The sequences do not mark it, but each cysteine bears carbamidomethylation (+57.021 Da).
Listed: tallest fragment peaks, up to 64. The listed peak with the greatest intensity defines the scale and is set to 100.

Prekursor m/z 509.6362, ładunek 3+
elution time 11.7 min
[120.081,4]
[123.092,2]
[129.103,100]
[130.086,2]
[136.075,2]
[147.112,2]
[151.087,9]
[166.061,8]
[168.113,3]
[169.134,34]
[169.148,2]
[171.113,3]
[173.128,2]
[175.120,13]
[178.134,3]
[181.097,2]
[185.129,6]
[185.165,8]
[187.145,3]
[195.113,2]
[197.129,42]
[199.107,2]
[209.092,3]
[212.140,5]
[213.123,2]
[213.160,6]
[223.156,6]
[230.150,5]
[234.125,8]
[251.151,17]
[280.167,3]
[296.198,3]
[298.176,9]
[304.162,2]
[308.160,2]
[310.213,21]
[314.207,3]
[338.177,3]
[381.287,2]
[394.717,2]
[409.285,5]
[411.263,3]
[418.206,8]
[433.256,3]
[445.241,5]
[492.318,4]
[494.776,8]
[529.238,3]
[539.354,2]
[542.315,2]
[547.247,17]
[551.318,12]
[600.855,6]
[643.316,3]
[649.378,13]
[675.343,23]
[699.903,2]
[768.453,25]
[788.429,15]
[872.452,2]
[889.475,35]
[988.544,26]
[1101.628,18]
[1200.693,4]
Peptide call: KTPVIVTLKENER [99%]
Modified residues: none
Molecular formula: C67H119N19O21
Calculated monoisotopic mass: 1525.8828 Da
Precursor mass error: +2.6 ppm
Matched intensity: 47%
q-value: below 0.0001
Source protein: Hypoxia up-regulated protein 1 (HYOU1, Q9Y4L1)
Location: 67-79
Protein's organism: Homo sapiens
Measured neutral mass: 1525.887 Da
Residues the ladder does not order: none
Ions assigned:
[120.081,4] <unknown>
[123.092,2] <unknown>
[129.103,100] <unknown>
[130.086,2] <unknown>
[136.075,2] <unknown>
[147.112,2] <unknown>
[151.087,9] <unknown>
[166.061,8] <unknown>
[168.113,3] <unknown>
[169.134,34] <unknown>
[169.148,2] <unknown>
[171.113,3] <unknown>
[173.128,2] <unknown>
[175.120,13] <y1>
[178.134,3] <unknown>
[181.097,2] <unknown>
[185.129,6] <unknown>
[185.165,8] <unknown>
[187.145,3] <unknown>
[195.113,2] <unknown>
[197.129,42] <unknown>
[199.107,2] <unknown>
[209.092,3] <unknown>
[212.140,5] <b2-H2O>
[213.123,2] <b2-NH3>
[213.160,6] <unknown>
[223.156,6] <unknown>
[230.150,5] <b2>
[234.125,8] <unknown>
[251.151,17] <unknown>
[280.167,3] <int. TPV-H2O>
[296.198,3] <int. IVT-H2O>
[298.176,9] <int. TPV>
[304.162,2] <y2>
[308.160,2] <unknown>
[310.213,21] <int. PVI>
[314.207,3] <int. IVT>
[338.177,3] <y5++>
[381.287,2] <unknown>
[394.717,2] <y6++>
[409.285,5] <int. PVIV>
[411.263,3] <int. TPVI>
[418.206,8] <y3>
[433.256,3] <y11+++>
[445.241,5] <y7++>
[492.318,4] <unknown>
[494.776,8] <y8++>
[529.238,3] <y4-H2O>
[539.354,2] <b5>
[542.315,2] <y9-H2O++>
[547.247,17] <y4>
[551.318,12] <y9++>
[600.855,6] <y10++>
[643.316,3] <unknown>
[649.378,13] <y11++>
[675.343,23] <y5>
[699.903,2] <y12++>
[768.453,25] <unknown>
[788.429,15] <y6>
[872.452,2] <y7-NH3>
[889.475,35] <y7>
[988.544,26] <y8>
[1101.628,18] <y9>
[1200.693,4] <y10>

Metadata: Sample species: Homo sapiens. Experimental condition: strain: Panc-1; material: pancreatic ductal adenocarcinoma cells; treatment: pull-down with bait Flag-PAI-1; extract: anti-Flag immunoprecipitate. Enzyme: trypsin. The spectra come from Q Exactive Plus, and fragmentation was by HCD.